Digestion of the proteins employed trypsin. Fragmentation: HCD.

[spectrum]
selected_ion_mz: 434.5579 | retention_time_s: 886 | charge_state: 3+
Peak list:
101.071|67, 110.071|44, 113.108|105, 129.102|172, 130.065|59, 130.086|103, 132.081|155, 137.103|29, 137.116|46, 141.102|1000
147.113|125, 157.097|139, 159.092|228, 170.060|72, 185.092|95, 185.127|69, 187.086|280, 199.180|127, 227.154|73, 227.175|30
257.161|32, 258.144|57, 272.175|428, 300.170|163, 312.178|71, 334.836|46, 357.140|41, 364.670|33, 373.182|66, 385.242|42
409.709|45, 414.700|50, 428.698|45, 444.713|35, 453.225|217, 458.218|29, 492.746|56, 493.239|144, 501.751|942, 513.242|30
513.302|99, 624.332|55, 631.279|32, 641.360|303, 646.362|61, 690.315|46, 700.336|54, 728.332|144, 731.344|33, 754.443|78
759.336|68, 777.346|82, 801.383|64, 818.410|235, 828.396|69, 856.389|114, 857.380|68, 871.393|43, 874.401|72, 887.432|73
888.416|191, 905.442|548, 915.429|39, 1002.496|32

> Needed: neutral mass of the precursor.
It comes to 1300.652 Da, via (m/z − 1.00728) × 3.

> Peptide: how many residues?
Residues: 11.

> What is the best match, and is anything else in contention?
LWPSGDRSQQK
Match probability: 99%

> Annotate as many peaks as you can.
101.071: Imm-Q; 129.102: y1-H2O; 130.086: y1-NH3; 147.113: y1; 157.097: int PS-CO; 159.092: Imm-W; 185.092: int PS; 257.161: y2-H2O; 258.144: y2-NH3; 272.175: a2; 300.170: b2; 334.836: y9^3; 357.140: int PSGD; 409.709: y7^2; 444.713: y8-NH3^2; 453.225: y8^2; 492.746: y9-H2O^2; 493.239: y9-NH3^2; 501.751: y9^2; 513.242: int PSGDR; 646.362: y5; 801.383: y7-NH3; 818.410: y7; 887.432: y8-H2O; 888.416: y8-NH3; 905.442: y8; 1002.496: y9